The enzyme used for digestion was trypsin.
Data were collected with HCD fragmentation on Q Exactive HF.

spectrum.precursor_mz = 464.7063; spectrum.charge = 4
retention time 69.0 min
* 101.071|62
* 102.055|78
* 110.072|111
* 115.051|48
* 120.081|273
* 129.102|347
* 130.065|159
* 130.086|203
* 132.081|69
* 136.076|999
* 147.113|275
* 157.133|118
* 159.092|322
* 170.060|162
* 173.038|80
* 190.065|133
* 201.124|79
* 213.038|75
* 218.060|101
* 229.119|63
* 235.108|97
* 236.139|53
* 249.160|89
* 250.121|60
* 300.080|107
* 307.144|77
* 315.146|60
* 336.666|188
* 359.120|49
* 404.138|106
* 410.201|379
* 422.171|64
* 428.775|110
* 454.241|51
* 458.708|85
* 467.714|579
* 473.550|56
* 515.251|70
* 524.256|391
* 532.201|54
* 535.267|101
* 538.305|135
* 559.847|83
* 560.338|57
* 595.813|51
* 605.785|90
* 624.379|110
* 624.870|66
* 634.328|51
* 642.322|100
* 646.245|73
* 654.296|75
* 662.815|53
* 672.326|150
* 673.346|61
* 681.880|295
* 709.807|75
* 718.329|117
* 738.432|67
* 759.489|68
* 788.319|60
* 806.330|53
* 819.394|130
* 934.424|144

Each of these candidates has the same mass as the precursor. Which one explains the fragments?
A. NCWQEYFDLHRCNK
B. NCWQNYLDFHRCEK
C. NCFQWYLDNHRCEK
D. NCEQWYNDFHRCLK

Choose B, NCWQNYLDFHRCEK. Matching the b and y ions to the spectrum gives 5 for A, 15 for B, 5 for C and 2 for D.

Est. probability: 0.99
Matched peaks:
147.113 y1
535.267 y4
672.326 y5
336.666 y5 2+
819.394 y6
410.201 y6 2+
934.424 y7
467.714 y7 2+
524.256 y8 2+
605.785 y9 2+
662.815 y10 2+
218.060 b2
404.138 b3
532.201 b4
646.245 b5
129.102 y1-H2O
130.086 y1-NH3
458.708 y7-H2O 2+
515.251 y8-H2O 2+
654.296 y10-NH3 2+
718.329 y11-NH3 2+
190.065 a2
201.124 internal LD-CO
229.119 internal LD
315.146 internal WQ
101.071 imm Q
102.055 imm E
110.072 imm H
120.081 imm F
136.076 imm Y
159.092 imm W